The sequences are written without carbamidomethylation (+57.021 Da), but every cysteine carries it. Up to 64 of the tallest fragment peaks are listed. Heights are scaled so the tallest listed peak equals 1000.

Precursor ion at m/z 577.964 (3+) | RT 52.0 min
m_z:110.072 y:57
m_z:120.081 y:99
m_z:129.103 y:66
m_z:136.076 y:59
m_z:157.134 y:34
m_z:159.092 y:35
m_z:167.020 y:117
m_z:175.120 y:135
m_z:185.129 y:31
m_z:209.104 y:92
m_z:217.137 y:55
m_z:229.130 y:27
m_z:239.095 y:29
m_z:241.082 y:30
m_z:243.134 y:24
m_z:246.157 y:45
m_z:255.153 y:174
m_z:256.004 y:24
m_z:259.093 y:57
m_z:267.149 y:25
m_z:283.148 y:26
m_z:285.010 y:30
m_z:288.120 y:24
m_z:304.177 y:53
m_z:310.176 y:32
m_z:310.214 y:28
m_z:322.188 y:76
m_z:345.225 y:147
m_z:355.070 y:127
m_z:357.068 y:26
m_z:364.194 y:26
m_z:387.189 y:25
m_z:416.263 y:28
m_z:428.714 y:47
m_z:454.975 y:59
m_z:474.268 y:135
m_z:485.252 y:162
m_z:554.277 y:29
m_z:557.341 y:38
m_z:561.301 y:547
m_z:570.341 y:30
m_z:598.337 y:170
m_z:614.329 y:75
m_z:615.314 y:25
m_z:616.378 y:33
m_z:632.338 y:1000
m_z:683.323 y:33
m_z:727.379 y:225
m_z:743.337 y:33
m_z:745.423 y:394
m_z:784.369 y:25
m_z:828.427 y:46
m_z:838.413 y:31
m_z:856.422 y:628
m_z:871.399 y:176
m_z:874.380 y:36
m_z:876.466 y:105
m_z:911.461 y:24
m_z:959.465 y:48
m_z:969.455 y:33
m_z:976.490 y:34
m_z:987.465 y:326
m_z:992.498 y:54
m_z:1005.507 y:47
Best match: HAIYLEEMIASEVAR
How sure: secure
Molecular formula: C76H122N20O24S
Theoretical neutral mass: 1730.8662 Da
Cleavages seen: 13 of 14
Source protein: Upstream-binding protein 1 (UBP1, Q9NZI7)
Protein positions: 466-480
Measured neutral mass: 1730.870 Da
Order taken from the database: H1-A2
Marked peaks:
110.07 Imm-H
136.08 Imm-Y
157.13 AI-CO internal
175.12 y1+
185.13 AI internal
209.10 b2+
229.13 y2-NH3+
241.08 EE-H2O internal
243.13 LE internal
246.16 y2+
259.09 EE internal
288.12 ASE internal
304.18 b3-H2O+
322.19 b3+
345.23 y3+
364.19 b6++
387.19 ASEV internal
428.71 b7++
474.27 y4+
485.25 b4+
561.30 y5+
570.34 a5+
598.34 b5+
614.33 y6-H2O+
615.31 y6-NH3+
632.34 y6+
727.38 b6+
745.42 y7+
828.43 a7+
838.41 b7-H2O+
856.42 b7+
876.47 y8+
959.47 a8+
969.46 b8-H2O+
987.47 b8+
1005.51 y9+

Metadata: Organism of origin: Homo sapiens. The fragmentation method was HCD.